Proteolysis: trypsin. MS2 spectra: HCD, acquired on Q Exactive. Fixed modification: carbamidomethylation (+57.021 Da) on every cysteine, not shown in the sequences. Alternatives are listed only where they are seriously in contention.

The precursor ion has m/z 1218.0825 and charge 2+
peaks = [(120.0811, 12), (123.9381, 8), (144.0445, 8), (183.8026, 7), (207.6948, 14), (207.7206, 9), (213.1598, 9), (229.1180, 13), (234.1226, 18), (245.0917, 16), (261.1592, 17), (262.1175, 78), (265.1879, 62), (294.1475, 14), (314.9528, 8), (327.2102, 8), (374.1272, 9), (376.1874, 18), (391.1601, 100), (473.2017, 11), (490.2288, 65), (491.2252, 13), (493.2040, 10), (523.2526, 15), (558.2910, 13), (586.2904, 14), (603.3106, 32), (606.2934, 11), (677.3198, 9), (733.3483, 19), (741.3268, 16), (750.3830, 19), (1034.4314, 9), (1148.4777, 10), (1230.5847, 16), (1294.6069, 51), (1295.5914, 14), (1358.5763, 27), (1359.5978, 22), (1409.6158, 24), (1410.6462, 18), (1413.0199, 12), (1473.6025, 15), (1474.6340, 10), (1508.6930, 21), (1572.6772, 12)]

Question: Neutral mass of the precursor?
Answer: By the relation M = (m/z − 1.00728) × 2, M is 2434.150 Da.

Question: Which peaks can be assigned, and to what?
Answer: y2+ 294.1475, y4+ 523.2526, y6+ 741.3268, y11+ 1358.5763, y12+ 1473.6025, y13+ 1572.6772, b2+ 262.1175, b3+ 391.1601, b4+ 490.2288, b5+ 603.3106, b6+ 750.3830, y5-CH4SO+ 606.2934, y12-CH4SO+ 1409.6158, y13-CH4SO+ 1508.6930, b2-NH3+ 245.0917, b3-NH3+ 374.1272, b4-NH3+ 473.2017, b5-NH3+ 586.2904, b6-NH3+ 733.3483, a2+ 234.1226, int VL 213.1598, int EV 229.1180, int LF 261.1592, int FEV 376.1874, F immonium 120.0811

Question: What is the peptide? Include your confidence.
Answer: NFEVLFLVDPIDEYAM(+15.99)TQM(+15.99)K
Reliability: almost certain, 99%

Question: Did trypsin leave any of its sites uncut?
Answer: Zero missed sites.